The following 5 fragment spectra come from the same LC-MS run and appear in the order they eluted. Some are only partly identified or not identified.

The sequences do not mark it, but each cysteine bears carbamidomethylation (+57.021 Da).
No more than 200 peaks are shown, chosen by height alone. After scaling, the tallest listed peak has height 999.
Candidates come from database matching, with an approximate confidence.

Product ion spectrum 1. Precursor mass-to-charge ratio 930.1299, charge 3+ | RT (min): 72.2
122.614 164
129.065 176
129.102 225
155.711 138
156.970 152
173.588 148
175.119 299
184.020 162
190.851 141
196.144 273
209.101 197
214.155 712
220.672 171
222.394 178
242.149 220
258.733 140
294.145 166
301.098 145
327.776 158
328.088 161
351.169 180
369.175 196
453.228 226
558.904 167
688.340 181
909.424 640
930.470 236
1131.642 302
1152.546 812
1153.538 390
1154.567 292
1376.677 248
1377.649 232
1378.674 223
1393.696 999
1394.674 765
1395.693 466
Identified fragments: none
Putative peptide: no confident match
Neutral mass: 2787.368 Da

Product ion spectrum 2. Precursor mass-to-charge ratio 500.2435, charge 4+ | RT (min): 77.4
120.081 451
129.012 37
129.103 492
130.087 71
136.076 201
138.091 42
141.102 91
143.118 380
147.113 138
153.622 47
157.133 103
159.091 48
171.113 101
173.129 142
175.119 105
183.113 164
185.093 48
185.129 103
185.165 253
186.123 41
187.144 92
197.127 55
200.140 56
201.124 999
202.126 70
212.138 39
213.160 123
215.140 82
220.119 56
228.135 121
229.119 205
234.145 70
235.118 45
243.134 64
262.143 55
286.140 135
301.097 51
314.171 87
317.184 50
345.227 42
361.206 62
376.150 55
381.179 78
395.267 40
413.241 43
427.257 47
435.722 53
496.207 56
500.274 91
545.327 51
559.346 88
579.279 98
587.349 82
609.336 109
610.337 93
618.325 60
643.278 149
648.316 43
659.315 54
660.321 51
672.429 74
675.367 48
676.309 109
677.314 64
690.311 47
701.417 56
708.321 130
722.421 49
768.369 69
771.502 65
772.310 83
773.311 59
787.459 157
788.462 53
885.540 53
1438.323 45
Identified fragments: none
Putative peptide: no peptide assigned
Neutral mass: 1996.945 Da

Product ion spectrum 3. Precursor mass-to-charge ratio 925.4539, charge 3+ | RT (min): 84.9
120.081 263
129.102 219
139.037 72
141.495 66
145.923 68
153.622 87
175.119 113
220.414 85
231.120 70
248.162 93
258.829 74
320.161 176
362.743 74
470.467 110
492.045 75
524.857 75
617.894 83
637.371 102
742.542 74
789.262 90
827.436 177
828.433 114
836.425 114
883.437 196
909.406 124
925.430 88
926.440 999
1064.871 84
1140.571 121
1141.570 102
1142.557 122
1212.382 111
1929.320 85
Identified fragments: none
Putative peptide: no confident match
Neutral mass: 2773.340 Da

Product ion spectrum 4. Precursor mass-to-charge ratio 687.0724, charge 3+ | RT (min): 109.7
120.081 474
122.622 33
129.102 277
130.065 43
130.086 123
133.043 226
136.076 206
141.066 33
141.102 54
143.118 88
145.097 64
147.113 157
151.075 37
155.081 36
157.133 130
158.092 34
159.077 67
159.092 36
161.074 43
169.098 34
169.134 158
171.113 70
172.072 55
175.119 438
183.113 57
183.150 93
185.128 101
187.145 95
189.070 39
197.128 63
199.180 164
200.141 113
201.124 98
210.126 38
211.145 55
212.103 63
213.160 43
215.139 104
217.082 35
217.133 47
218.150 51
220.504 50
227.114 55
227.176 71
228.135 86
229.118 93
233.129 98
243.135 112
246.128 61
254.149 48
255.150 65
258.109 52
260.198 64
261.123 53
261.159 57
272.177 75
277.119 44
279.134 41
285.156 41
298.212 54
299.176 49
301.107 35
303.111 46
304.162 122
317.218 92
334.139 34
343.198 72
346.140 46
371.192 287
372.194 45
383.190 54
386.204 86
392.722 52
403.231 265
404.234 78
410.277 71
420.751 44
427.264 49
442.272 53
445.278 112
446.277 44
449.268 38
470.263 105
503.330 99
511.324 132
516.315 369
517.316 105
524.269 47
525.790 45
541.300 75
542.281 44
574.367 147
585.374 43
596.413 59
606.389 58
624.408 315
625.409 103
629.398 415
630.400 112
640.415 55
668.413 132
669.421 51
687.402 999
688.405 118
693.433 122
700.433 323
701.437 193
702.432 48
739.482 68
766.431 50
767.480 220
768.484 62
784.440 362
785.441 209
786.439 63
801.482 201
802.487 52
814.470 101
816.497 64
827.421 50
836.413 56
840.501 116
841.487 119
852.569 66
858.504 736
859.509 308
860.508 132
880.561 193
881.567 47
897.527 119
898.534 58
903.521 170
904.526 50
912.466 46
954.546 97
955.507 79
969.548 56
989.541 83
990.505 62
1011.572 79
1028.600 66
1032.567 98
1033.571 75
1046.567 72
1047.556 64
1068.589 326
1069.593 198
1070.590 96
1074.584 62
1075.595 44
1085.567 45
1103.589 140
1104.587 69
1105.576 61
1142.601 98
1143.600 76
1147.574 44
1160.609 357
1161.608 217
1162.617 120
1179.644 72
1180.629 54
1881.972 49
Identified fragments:
* 175.119 = y1+
* 503.330 = y4+
* 574.367 = y5+
* 816.497 = y7+
* 903.521 = y8+
* 1032.567 = y9+
* 1179.644 = y10+
* 227.176 = b2+
* 668.413 = b6+
* 767.480 = b7+
* 880.561 = b8+
* 158.092 = y1-NH3+
* 200.141 = y3-NH3++
* 199.180 = a2+
* 640.415 = a6+
* 739.482 = a7+
* 852.569 = a8+
* 120.081 = F immonium
* 669.421 = b6+ isotope
* 768.484 = b7+ isotope
* 881.567 = b8+ isotope
* 904.526 = y8+ isotope
* 1033.571 = y9+ isotope
Putative peptide: IIRDGIVIFESELASLKR (90%)
Formula: C93H159N25O27
Theoretical neutral mass: 2058.1837 Da
Mass error: +5.6 ppm
Neutral mass: 2058.195 Da
Order not fixed by the main ion series: R3-I6, E12-L13, S15-K17

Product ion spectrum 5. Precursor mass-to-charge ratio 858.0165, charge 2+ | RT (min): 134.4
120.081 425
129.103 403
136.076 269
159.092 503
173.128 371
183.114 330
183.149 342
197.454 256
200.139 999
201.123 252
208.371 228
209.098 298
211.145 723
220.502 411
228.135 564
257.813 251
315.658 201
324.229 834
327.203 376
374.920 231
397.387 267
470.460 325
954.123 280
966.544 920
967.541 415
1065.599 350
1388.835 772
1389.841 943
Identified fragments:
* 966.544 = y8+
* 1388.835 = y12+
* 228.135 = b2+
* 327.203 = b3+
* 200.139 = a2+
* 324.229 = int PIL
* 120.081 = F immonium
* 967.541 = y8+ isotope
* 1389.841 = y12+ isotope
Putative peptide: NLVPILVPLFISSFR (90%)
Formula: C84H135N19O19
Theoretical neutral mass: 1714.0182 Da
Mass error: +0.2 ppm
Neutral mass: 1714.018 Da
Order not fixed by the main ion series: N1-L2, P4-V7, P8-R15

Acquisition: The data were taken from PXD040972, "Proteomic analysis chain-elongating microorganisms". Sample details: organism: Clostridium kluyveri-dominated enrichment culture; material: cell pellet; medium: mineral medium. Digestion: trypsin. Mass spectrometer: Q Exactive. Fragmentation method: HCD.